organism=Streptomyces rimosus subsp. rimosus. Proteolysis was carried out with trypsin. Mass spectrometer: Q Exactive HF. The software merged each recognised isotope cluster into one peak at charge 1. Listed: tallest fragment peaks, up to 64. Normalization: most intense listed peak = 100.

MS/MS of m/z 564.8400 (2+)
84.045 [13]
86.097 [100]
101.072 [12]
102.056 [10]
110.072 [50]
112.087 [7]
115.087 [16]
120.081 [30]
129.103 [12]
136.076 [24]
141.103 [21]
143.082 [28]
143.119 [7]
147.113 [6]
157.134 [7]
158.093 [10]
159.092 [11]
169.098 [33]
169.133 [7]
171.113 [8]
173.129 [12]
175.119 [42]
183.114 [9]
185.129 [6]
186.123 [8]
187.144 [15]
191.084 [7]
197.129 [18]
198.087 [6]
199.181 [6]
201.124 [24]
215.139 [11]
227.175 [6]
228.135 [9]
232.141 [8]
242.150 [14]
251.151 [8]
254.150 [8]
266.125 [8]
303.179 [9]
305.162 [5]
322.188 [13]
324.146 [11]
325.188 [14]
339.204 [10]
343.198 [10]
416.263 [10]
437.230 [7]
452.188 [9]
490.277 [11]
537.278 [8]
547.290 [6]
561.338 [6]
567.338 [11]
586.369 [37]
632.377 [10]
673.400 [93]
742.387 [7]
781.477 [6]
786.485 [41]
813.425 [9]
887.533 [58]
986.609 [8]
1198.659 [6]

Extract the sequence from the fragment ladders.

The 2+ precursor ion, m/z 564.8400, has neutral mass 1127.665 Da.

y series, C-terminal residue first, counted from water plus a proton (19.018):
y1 175.119: +156.101 = R
y2 232.141: +57.022 = G
y3 303.179: +71.038 = A
y4 416.263: +113.084 = L/I
y6 586.369: +170.106 = a gap, perhaps A + V, or G + L/I
y7 673.400: +87.031 = S
y8 786.485: +113.085 = L/I
y9 887.533: +101.048 = T
y10 986.609: +99.076 = V
What remains between the final y ion and the whole peptide (MH+)? 142.06 = a gap consistent with A + A

b series, N-terminal residue first, counted from a proton (1.007):
b2 143.082: +142.075 = a gap consistent with A + A
b3 242.150: +99.068 = V
b4 343.198: +101.048 = T

These singly charged ions give only part of the sequence: <gap 142.075>VTLS<gap 170.106>LAGR. L = Leu or Ile.

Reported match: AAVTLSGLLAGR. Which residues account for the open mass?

AA accounts for the 142.075 gap (calc. 142.074).
GL accounts for the 170.106 gap (calc. 170.106).
Peptide mass: 1127.666 Da (calculated).

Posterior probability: 99%
Explained peaks:
mz,ion
86.10,imm L/I
112.09,imm R-NH3
115.09,a2
143.08,b2
143.12,internal-AV-CO
157.13,internal-LA-CO
158.09,y1-NH3
171.11,internal-AV
173.13,internal-VT-CO
175.12,y1
183.11,internal-VT-H2O
185.13,internal-LA
187.14,internal-TL-CO
197.13,internal-TL-H2O
199.18,internal-LL-CO
201.12,internal-VT
215.14,internal-TL
227.18,internal-LL
232.14,y2
242.15,b3
303.18,y3
325.19,b4-H2O
343.20,b4
416.26,y4
586.37,y6
673.40,y7
786.49,y8
887.53,y9
986.61,y10